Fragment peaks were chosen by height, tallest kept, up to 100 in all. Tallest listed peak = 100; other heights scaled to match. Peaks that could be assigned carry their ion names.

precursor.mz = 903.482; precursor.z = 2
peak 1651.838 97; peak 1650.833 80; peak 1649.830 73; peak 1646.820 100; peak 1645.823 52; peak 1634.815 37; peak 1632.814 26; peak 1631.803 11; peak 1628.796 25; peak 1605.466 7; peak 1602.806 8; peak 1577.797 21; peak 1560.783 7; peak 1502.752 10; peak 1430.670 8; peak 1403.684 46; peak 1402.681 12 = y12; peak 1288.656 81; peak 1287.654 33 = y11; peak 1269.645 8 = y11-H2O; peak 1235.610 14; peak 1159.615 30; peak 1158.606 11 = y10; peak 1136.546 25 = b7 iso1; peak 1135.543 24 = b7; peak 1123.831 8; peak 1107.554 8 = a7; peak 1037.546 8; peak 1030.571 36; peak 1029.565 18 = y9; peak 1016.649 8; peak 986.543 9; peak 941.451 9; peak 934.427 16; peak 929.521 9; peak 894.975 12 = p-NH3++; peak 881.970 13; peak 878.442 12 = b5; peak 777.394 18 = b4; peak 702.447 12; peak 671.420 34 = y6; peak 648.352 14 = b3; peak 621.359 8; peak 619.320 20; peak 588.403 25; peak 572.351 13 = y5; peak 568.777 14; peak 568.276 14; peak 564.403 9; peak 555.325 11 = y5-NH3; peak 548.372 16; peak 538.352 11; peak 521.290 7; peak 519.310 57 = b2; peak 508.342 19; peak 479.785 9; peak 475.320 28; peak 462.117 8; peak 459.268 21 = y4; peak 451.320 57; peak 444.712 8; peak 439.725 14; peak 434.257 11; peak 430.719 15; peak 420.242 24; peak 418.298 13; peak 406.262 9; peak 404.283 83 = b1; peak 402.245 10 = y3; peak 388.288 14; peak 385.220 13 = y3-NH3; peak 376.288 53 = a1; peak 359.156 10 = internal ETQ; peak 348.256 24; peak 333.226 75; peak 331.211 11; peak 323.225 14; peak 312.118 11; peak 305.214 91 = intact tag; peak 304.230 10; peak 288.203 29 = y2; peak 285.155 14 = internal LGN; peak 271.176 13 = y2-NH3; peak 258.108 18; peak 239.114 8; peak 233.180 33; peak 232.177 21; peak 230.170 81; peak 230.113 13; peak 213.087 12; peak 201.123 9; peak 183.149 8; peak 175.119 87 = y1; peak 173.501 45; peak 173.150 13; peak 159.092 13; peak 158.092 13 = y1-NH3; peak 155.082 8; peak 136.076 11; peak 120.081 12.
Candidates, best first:
1) [+304.2071]-VDEETQEVLGNLR, 0.99
Modifications: a TMTpro tag on the N-terminus; Formula: C70[13C]7H129N19[15N]2O28; Calculated monoisotopic mass: 1804.9491 Da; Share of listed intensity explained: 31%; Cleavages seen: 11 of 12; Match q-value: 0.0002; Observed mass: 1804.949 Da

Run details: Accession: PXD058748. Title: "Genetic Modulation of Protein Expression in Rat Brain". The sample originates from Rattus norvegicus. Conditions of this sample: material: whole brain. The proteins underwent trypsin digestion. How were the spectra acquired? On Orbitrap Fusion, using HCD.